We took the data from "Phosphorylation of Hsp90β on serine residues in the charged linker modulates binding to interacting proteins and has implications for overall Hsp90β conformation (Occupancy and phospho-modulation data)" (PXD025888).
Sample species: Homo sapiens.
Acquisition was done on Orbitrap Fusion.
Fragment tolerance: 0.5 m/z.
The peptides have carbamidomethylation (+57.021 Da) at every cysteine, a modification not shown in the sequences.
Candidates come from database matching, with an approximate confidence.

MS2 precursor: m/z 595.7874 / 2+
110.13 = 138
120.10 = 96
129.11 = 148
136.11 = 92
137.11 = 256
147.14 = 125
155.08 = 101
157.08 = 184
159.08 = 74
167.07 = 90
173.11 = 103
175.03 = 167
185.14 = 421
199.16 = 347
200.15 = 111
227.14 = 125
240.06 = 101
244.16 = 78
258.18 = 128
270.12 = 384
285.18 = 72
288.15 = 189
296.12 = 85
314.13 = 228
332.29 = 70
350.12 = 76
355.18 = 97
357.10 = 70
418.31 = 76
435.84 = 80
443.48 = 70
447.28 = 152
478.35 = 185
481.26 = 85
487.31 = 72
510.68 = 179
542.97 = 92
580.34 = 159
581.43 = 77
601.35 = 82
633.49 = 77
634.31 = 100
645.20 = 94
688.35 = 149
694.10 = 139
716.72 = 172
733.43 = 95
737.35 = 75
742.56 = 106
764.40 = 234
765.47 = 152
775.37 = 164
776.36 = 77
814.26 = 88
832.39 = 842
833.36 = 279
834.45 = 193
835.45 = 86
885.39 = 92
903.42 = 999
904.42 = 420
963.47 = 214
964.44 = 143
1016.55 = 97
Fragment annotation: 185.14: y1+, 314.13: y2+, 601.35: y4+, 688.35: y5+, 775.37: y6+, 832.39: y7+, 903.42: y8+, 1016.55: y9+, 175.03: b2+, 288.15: b3+, 167.07: y1-H2O+, 296.12: y2-H2O+, 885.39: y8-H2O+, 157.08: b2-H2O+, 270.12: b3-H2O+, 147.14: a2+, 159.08: imm(W), 776.36: y6+ iso1, 833.36: y7+ iso1, 904.42: y8+ iso1
Leading candidate: SSIAGSSTWER(+10), 0.99
PTMs: a heavy SILAC label on R11
Theoretical neutral mass: 1189.5603 Da
Mass error: -0.0 ppm
Explained intensity: 49%
Organism: Homo sapiens